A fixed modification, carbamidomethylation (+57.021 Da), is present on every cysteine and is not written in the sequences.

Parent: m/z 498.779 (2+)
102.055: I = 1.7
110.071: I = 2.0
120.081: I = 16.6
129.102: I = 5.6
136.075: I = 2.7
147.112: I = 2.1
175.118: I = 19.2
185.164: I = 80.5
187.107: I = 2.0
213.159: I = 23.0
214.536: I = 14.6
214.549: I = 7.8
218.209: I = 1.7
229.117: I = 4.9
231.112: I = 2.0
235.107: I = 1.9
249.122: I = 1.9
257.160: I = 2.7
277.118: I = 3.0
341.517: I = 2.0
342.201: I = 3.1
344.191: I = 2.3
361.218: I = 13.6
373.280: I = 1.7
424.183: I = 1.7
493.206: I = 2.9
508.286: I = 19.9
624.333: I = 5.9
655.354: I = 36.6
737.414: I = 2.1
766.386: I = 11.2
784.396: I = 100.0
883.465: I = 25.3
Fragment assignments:
175.118 y1 +R
361.218 y3 +SV
508.286 y4 +F
655.354 y5 +F
784.396 y6 +E
883.465 y7 +V
213.159 b2 +IV
342.201 b3 +E
257.160 y2-NH3
344.191 y3-NH3
766.386 y6-H2O
185.164 a2
187.107 int. SV
229.117 int. VE
235.107 int. FS
249.122 int. EF-CO
277.118 int. EF
424.183 int. EFF
102.055 imm(E)
120.081 imm(F)
Best match: IVEFFSVR, probability 99%
PTMs: none
Chemical formula: C48H73N11O12
Explained intensity: 87%
Cleavages seen: 6 of 7
Observed mass: 995.543 Da

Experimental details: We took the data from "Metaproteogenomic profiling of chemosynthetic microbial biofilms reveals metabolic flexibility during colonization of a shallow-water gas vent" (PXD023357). Sample conditions: organism: microbial mat metagenome (Epsilon- and Gammaproteobacteria); material: filamentous microbial biofilm; setting: shallow-water marine gas vent, about 3 m depth; extract: total protein, Laemmli buffer and urea, in-gel trypsin digest; method: label-free nanoLC-MS/MS, C18, Q Exactive HF, data-dependent acquisition. Cleavage enzyme: trypsin.